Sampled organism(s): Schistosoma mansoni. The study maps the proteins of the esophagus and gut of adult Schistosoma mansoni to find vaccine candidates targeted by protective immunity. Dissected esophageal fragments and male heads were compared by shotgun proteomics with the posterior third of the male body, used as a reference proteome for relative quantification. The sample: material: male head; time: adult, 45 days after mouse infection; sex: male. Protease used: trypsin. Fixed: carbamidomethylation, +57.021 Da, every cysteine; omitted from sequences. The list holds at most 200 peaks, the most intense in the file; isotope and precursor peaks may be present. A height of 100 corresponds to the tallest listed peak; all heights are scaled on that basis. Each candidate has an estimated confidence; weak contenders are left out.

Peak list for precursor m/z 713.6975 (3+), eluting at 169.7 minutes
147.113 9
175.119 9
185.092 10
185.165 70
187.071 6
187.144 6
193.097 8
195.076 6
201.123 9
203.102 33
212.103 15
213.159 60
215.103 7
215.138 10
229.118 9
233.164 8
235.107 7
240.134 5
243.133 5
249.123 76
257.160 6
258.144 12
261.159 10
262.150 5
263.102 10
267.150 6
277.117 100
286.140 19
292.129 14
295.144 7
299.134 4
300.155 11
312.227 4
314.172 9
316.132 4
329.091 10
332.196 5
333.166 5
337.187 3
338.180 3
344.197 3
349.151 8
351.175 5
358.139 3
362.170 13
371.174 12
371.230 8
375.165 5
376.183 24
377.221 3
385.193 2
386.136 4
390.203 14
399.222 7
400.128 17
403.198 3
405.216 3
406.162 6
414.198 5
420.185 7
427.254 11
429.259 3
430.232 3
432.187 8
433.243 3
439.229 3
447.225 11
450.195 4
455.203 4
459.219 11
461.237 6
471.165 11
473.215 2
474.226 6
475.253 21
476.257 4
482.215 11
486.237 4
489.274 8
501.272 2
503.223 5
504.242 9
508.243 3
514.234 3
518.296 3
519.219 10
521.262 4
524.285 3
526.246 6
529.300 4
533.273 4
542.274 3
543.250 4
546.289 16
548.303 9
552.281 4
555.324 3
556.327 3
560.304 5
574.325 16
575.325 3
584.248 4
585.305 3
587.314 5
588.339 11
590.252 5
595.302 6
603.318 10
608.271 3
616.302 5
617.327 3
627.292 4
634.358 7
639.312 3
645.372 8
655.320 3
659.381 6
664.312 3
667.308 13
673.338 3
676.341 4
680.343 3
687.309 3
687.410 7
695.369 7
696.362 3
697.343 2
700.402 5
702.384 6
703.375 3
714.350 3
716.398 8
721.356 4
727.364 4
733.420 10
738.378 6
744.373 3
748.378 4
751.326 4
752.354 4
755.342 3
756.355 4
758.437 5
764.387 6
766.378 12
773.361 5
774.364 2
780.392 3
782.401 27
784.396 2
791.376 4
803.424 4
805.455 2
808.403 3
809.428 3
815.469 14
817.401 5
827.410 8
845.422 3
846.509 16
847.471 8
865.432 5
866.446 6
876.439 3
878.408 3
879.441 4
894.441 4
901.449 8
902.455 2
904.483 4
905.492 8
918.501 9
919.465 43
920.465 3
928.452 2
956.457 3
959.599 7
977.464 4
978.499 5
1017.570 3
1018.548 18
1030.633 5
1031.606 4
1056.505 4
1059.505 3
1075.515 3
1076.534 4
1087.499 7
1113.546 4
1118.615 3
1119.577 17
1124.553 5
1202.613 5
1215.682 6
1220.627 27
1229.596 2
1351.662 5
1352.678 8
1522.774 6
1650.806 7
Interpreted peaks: y1 147.113, a2 249.123, y2-H2O 257.160, y2-NH3 258.144, b2 277.117, int VEG 286.140, int EGL 300.155, int TVH 338.180, b3 390.203, int IVEG 399.222, int GLMT 403.198, y4-NH3 430.232, int TTVH 439.229, int LMTT 447.225, int HSFT 473.215, b4 489.274, y5 548.303, y10^2 560.304, y12^2 676.341, y6 695.369, y7-H2O 764.387, y7 782.401, y15-NH3^2 817.401, y16-H2O^2 866.446, b8-H2O 901.449, b8-H2O isotope 902.455, b8 919.465, b8 isotope 920.465, y9 1018.548, y10 1119.577, b11-H2O 1202.613, b11 1220.627, y12 1351.662, y15 1650.806
Best hit: FEIVEGLMTTVHSFTATQK (prob. 0.99)
Modified residues: none | Matched intensity: 30% | Bonds covered: 12 of 18 | Residues the ladder does not order: F1-E2, E5-L7, T15-Q18